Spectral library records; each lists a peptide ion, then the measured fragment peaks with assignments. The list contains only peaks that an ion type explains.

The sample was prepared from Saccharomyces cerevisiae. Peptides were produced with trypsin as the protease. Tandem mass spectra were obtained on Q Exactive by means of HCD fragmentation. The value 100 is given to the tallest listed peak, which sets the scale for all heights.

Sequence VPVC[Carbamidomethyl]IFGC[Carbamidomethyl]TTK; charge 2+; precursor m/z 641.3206
120.0813 [33] [F immonium]
129.1026 [37] [y1-H2O]
130.0867 [10] [y1-NH3]
147.1129 [24] [y1]
169.1339 [62] [a2]
197.1288 [63] [b2]
261.1575 [9] [IF internal]
357.1602 [23] [PVC[Carbamidomethyl] internal]
456.2300 [10] [b4]
566.2589 [19] [y5]
591.7878 [100] [y10^2]
617.3163 [7] [PVC[Carbamidomethyl]IF internal]
713.3268 [24] [y6]
826.4210 [38] [y7]
986.4413 [74] [y8]
1085.5109 [32] [y9]
Confidence: almost certain, 99%